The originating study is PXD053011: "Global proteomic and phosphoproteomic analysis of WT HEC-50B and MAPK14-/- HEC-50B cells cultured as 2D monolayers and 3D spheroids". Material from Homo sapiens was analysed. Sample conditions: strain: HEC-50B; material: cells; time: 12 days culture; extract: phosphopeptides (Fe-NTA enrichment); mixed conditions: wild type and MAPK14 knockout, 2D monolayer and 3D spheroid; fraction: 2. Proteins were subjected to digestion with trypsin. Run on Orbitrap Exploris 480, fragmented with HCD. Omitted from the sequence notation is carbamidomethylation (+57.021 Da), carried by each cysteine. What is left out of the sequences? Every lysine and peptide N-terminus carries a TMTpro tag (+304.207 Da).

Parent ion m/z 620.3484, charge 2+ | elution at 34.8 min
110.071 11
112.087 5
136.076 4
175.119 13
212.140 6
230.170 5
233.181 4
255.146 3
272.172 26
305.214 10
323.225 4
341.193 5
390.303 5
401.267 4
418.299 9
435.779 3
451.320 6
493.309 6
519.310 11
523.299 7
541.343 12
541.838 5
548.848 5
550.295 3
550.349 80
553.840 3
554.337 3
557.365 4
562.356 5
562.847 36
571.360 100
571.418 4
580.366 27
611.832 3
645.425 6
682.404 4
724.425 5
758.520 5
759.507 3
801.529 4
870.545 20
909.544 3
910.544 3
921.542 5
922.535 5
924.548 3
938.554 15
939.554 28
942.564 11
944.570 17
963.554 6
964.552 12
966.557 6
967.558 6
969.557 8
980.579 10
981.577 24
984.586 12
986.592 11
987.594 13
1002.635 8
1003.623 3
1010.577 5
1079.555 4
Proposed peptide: ILNRS[+79.9663]PR (confidence 90%); alternatively LVGRAS[+79.9663]PR (confidence 5%)
PTMs: phosphorylation on S5
Formula: C44[13C]7H92N15[15N]2O16P
Monoisotopic mass: 1238.6821 Da
Share of listed intensity explained: 31%
Bond coverage: 5 of 6
Protein: Calnexin (CANX, P27824)
Species: Homo sapiens
Specificity: one end was not made by the enzyme
Stretches of unproven order: L2-N3
Peak labels for the leading candidate: 112.087 -> immonium R-NH3, 175.119 -> y1+, 255.146 -> y2-NH3+, 272.172 -> y2+, 305.214 -> intact tag, 341.193 -> y3-H3PO4+, 390.303 -> a1+, 401.267 -> b4++, 418.299 -> b1+, 435.779 -> b5-H3PO4++, 571.360 -> p-H3PO4++, 611.832 -> p-NH3++, 645.425 -> b3+, 724.425 -> y6-H3PO4+, 801.529 -> b4+, 870.545 -> b5-H3PO4+